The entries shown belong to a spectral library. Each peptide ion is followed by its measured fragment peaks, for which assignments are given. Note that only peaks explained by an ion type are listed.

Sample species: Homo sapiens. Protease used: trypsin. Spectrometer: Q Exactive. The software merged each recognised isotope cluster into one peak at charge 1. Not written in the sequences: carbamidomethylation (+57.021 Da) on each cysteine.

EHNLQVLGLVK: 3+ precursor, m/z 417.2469
101.071 | 49 Imm-Q
110.071 | 29 Imm-H
129.102 | 70 y(1)-18
130.086 | 30 y(1)-17
143.118 | 20 LG-28 internal
147.113 | 100 y(1)
171.113 | 32 LG internal
246.181 | 53 y(2)
249.098 | 24 b(2)-18
267.108 | 47 b(2)
270.182 | 13 VLG internal
284.196 | 36 LGL internal
359.265 | 12 y(3)
363.139 | 39 b(3)-18
381.152 | 73 b(3)
476.228 | 18 b(4)-18
493.252 | 13 HNLQ internal
494.239 | 44 b(4)
529.373 | 54 y(5)
604.282 | 12 b(5)-18
622.292 | 36 b(5)
628.440 | 25 y(6)
Confidence: 99%

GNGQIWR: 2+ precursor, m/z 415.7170
84.045 | 27 Imm-Q-17
86.097 | 86 Imm-L/I
101.071 | 14 Imm-Q
144.077 | 11 a(2)
155.045 | 45 b(2)-17
158.092 | 11 y(1)-17
159.091 | 14 Imm-W
172.072 | 47 b(2)
175.119 | 100 y(1)
186.087 | 17 GQ internal
212.066 | 15 b(3)-17
229.092 | 59 b(3)
340.125 | 18 b(4)-17
344.171 | 15 y(2)-17
361.200 | 83 y(2)
474.282 | 80 y(3)
585.313 | 12 y(4)-17
659.363 | 52 y(5)
Confidence: 99%

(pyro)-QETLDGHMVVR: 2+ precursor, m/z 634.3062
175.119 | 12 y(1)
274.187 | 7 y(2)
321.182 | 3 y(5)^2
330.166 | 2 TLD internal
342.129 | 8 b(3)
349.691 | 6 y(6)^2
373.254 | 7 y(3)
407.204 | 7 y(7)^2
463.747 | 6 y(8)^2
504.297 | 13 y(4)
514.270 | 9 y(9)^2
625.306 | 12 parent-18^2
641.355 | 5 y(5)
698.375 | 19 y(6)
764.323 | 6 b(7)
813.402 | 27 y(7)
895.367 | 2 b(8)
994.434 | 4 b(9)
1267.610 | 100 parent
Confidence: 99%

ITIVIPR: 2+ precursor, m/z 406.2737
70.066 | 4 Imm-P
72.081 | 6 Imm-V
86.097 | 100 Imm-L/I
175.119 | 5 y(1)
185.165 | 2 IV-28 internal
187.144 | 23 a(2)
197.128 | 2 b(2)-18
213.159 | 4 IV internal
215.139 | 9 b(2)
255.144 | 10 y(2)-17
272.171 | 6 y(2)
310.215 | 1 b(3)-18
314.205 | 2 TIV internal
385.255 | 8 y(3)
484.323 | 16 y(4)
597.408 | 18 y(5)
698.455 | 9 y(6)
Confidence: 99%

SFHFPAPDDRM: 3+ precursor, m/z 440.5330
110.071 | 32 Imm-H
120.081 | 100 Imm-F
317.136 | 21 y(5)^2
372.166 | 32 b(3)
421.184 | 24 y(3)
519.234 | 18 b(4)
536.211 | 17 y(4)
633.265 | 37 y(5)
Confidence: 99%

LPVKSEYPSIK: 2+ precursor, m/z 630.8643
102.055 | 11 Imm-E
129.102 | 100 y(1)-18
130.086 | 24 y(1)-17
136.075 | 39 Imm-Y
147.113 | 68 y(1)
169.133 | 22 PV-28 internal
173.128 | 5 SI-28 internal
183.148 | 29 a(2)
197.128 | 22 PV internal
201.123 | 5 SI internal
211.143 | 39 b(2)
260.196 | 5 y(2)
325.223 | 5 PVK internal
444.283 | 25 y(4)
508.235 | 6 KSEY internal
607.341 | 12 y(5)
621.852 | 7 parent-18^2
805.404 | 5 y(7)-18
823.418 | 31 y(7)
951.509 | 51 y(8)
1001.523 | 6 b(9)
1050.573 | 14 y(9)
1147.632 | 75 y(10)
Confidence: 99%